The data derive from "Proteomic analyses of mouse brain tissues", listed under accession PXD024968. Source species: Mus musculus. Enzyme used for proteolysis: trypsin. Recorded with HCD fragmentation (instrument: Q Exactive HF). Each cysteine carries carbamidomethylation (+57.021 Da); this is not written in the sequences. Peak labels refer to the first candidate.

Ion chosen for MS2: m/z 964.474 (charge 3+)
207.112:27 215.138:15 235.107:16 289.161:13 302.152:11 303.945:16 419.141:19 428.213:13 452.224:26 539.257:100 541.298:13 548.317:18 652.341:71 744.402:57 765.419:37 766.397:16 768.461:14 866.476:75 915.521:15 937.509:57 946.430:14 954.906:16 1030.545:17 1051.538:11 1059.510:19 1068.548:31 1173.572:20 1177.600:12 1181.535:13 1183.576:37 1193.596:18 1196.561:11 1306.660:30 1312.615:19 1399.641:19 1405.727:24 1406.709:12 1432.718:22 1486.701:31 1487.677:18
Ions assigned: 289.161 (y2), 452.224 (y3), 539.257 (y4), 652.341 (y5), 765.419 (y6), 866.476 (y7), 937.509 (y8), 1068.548 (y9), 1183.576 (y10), 1312.615 (y11), 1399.641 (y12), 428.213 (b4), 541.298 (b5), 768.461 (b7), 915.521 (b8), 1030.545 (b9), 1306.660 (b11), 1405.727 (b12), 215.138 (internal TL), 419.141 (internal SSED)
Candidate: IAENLKVFDFEVSSEDMATLLSYNR
Estimated confidence: 0.99
Other possibilities: -
Modified residues: none | Formula: C128H199N31O43S | Calculated mass: 2890.4059 Da | Bond coverage: 18 of 24 | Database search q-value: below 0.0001 | Precursor neutral mass: 2890.400 Da | Residues the ladder does not order: I1-N4, K6-V7, F10-E11, N24-R25